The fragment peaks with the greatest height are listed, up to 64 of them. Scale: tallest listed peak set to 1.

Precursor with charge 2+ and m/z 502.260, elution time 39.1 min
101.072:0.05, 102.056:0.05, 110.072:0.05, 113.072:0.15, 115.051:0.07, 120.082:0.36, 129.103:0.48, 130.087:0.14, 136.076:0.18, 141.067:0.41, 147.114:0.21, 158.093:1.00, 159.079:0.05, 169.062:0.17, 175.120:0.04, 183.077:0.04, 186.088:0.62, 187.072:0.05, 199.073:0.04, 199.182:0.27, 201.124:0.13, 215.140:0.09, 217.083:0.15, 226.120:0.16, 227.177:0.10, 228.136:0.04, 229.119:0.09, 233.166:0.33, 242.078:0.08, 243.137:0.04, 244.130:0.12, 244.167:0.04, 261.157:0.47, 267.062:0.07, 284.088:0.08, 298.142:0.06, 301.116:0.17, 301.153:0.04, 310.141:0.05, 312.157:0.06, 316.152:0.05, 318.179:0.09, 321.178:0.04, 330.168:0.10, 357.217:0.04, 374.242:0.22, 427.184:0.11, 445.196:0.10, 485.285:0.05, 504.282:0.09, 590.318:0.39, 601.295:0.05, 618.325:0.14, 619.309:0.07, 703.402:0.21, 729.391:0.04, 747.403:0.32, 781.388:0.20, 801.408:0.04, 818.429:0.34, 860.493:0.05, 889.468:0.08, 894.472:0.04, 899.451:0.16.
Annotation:
- y1+ +K, 147.114
- y2+ +N, 261.157
- y3+ +L, 374.242
- y5+ +SE, 590.318
- y6+ +L, 703.402
- y7+ +D, 818.429
- y8+ +A, 889.468
- b2+ +NA, 186.088
- b3+ +D, 301.116
- y1-H2O+, 129.103
- y1-NH3+, 130.087
- y2-NH3+, 244.130
- y3-NH3+, 357.217
- y7-NH3+, 801.408
- b2-NH3+, 169.062
- b3-NH3+, 284.088
- a2+, 158.093
- AD-CO internal, 159.079
- AD internal, 187.072
- SE-H2O internal, 199.073
- LS internal, 201.124
- EL-CO internal, 215.140
- SE internal, 217.083
- LN internal, 228.136
- DL internal, 229.119
- EL internal, 243.137
- DLS-H2O internal, 298.142
- LSE-H2O internal, 312.157
- DLS internal, 316.152
- LSE internal, 330.168
- DLSE internal, 445.196
- imm(E), 102.056
Proposed peptide: NADLSELNK
Probability: 99%
Competing matches: -
PTMs: none | Formula: C41H70N12O17 | Calculated monoisotopic mass: 1002.4982 Da | Bond coverage: 7 of 8 | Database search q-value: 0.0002 | From protein: Uncharacterized protein (CAALFM_C204170CA, A0A1D8PH39) | Location: 57-65

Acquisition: The sample was obtained from Candida albicans. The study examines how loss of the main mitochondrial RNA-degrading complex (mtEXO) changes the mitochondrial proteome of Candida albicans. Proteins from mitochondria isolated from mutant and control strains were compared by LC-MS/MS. The sample: material: isolated mitochondria; extract: FASP trypsin digest. Digestion of the proteins employed trypsin. The fragmentation method was HCD, and the measurements were made on LTQ Orbitrap Elite.